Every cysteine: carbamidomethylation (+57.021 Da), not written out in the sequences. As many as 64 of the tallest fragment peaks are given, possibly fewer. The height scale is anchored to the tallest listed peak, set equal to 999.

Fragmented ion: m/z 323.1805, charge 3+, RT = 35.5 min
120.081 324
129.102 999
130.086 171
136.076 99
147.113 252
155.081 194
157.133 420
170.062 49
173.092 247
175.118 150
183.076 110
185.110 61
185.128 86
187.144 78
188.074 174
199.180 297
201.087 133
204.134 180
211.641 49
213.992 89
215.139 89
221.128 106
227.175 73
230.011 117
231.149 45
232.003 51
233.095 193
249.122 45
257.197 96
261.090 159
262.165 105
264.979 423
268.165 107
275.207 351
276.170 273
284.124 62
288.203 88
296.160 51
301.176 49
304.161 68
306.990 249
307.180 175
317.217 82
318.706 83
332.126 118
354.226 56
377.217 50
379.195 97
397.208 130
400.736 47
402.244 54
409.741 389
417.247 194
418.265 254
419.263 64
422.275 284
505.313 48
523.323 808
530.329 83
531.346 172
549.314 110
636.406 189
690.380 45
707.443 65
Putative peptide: MEAITFKK
Estimated confidence: 99%
Alternatives: none
Mods: none; Formula: C44H74N10O12S; Calculated monoisotopic mass: 966.5208 Da; Share of listed intensity explained: 45%; Cleavages seen: 6 of 7; Protein: Calpain-1 catalytic subunit (CAPN1, P07384); Species: Homo sapiens; Stretches of unproven order: M1-E2
Ion assignments: 147.113 = y_1, 275.207 = y_2, 422.275 = y_3, 211.641 = y_3^2, 523.323 = y_4, 262.165 = y_4^2, 636.406 = y_5, 318.706 = y_5^2, 707.443 = y_6, 354.226 = y_6^2, 261.090 = b_2, 332.126 = b_3, 129.102 = y_1-18, 130.086 = y_1-17, 257.197 = y_2-18, 505.313 = y_4-18, 409.741 = y_7-18^2, 233.095 = a_2, 377.217 = int(TFK), 120.081 = immonium F

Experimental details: Origin (species): Homo sapiens. Fragmented by HCD.